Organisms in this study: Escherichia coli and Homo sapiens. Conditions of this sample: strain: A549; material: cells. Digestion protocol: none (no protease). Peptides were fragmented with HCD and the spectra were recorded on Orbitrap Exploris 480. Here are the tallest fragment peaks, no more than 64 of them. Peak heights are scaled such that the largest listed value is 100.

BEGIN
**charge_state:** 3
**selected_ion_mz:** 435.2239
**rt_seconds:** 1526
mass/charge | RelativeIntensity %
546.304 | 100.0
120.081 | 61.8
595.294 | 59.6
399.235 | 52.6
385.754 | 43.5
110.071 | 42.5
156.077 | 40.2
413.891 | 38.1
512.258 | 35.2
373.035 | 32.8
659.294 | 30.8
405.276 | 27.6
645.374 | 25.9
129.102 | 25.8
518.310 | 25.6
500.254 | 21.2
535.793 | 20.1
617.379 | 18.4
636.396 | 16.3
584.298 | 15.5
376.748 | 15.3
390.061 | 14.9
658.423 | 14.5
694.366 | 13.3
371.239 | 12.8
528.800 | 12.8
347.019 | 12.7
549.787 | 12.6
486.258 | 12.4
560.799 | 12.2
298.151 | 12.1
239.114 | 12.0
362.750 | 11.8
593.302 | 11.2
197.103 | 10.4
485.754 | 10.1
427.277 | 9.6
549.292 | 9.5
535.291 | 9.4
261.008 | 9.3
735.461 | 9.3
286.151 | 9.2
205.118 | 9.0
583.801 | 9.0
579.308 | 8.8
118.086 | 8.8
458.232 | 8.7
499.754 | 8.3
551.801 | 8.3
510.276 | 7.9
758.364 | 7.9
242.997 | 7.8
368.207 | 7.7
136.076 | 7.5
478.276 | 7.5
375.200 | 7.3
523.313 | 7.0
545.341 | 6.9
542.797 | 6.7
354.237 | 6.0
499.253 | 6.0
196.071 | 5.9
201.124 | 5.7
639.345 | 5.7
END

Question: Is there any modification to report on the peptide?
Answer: Reportable modification: yes; oxidation on M6.

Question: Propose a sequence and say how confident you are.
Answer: RELFVM(ox)AREH
Est. probability: 0.99
Other candidates: n/a

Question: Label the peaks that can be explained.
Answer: 110.07 -> imm. H | 120.08 -> imm. F | 156.08 -> y1 | 286.15 -> b2 | 371.24 -> a3 | 399.24 -> b3 | 413.89 -> prec-64^3+ | 510.28 -> b8^2+ | 512.26 -> y4 | 518.31 -> a4 | 546.30 -> b4 | 595.29 -> y5-64 | 617.38 -> a5 | 645.37 -> b5 | 659.29 -> y5 | 694.37 -> y6-64 | 758.36 -> y6

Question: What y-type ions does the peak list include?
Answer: y1, y4, y5 and y6.

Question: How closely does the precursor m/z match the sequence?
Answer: From the calculated m/z, 435.2240, an error of -0.3 ppm follows.